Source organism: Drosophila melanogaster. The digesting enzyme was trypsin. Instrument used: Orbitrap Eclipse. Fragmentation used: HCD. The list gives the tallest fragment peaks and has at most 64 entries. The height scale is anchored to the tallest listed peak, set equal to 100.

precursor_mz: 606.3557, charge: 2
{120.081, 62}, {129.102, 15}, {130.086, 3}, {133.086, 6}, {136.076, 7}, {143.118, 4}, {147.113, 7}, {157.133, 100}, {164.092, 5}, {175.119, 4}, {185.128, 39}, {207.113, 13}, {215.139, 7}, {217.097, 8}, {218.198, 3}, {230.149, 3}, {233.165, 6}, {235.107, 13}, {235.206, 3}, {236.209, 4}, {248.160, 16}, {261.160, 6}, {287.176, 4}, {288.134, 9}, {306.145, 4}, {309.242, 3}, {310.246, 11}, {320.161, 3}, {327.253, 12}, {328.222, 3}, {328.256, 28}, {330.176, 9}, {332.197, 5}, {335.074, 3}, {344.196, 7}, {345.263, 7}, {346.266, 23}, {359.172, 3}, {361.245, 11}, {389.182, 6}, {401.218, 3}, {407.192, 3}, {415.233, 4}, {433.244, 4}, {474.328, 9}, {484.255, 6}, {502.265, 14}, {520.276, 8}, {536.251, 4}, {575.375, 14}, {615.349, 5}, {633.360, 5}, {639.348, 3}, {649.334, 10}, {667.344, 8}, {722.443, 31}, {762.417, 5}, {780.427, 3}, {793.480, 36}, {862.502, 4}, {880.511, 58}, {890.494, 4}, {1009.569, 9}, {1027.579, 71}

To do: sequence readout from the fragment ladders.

The precursor m/z of 606.3557 at charge 2+ translates to a neutral mass of 1210.697 Da.

y series, C-terminal end first, starting from the mass of water plus a proton (19.018):
y1 147.113: +128.095 = K
y2 248.160: +101.047 = T
y3 361.245: +113.085 = L/I
y4 474.328: +113.083 = L/I
y5 575.375: +101.047 = T
y6 722.443: +147.068 = F
y7 793.480: +71.037 = A
y8 880.511: +87.031 = S
y9 1027.579: +147.068 = F
From the final y ion to the whole peptide (MH+): 184.13 = a gap that could be A + L/I

b series, read from the N-terminus, starting from a proton (1.007):
b2 185.128: +184.121 = a gap that could be A + L/I
b3 332.197: +147.069 = F

Result: <184.121>FSAFTLLTK, incomplete where a mass is shown. L = Leu or Ile.

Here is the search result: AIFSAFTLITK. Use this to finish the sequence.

184.121 Da is AI, whose residues add up to 184.121.
Calculated mass 1210.696 Da; observed 1210.697 Da.

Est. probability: 0.99
Fragment matches: y1 = 147.113, y2 = 248.160, y3 = 361.245, y4 = 474.328, y5 = 575.375, y6 = 722.443, y7 = 793.480, y8 = 880.511, y9 = 1027.579, b2 = 185.128, b3 = 332.197, y1-H2O = 129.102, y1-NH3 = 130.086, y2-H2O = 230.149, y8-H2O = 862.502, y9-H2O = 1009.569, b4-H2O = 401.218, a2 = 157.133, int FS-CO = 207.113, int TL = 215.139, int FS-H2O = 217.097, int IF-CO = 233.165, int FS = 235.107, int IF = 261.160, int FSA-H2O = 288.134, int FSA = 306.145, int AFT = 320.161, int TLI = 328.222, int SAFT = 407.192, int AFTL = 433.244, imm(F) = 120.081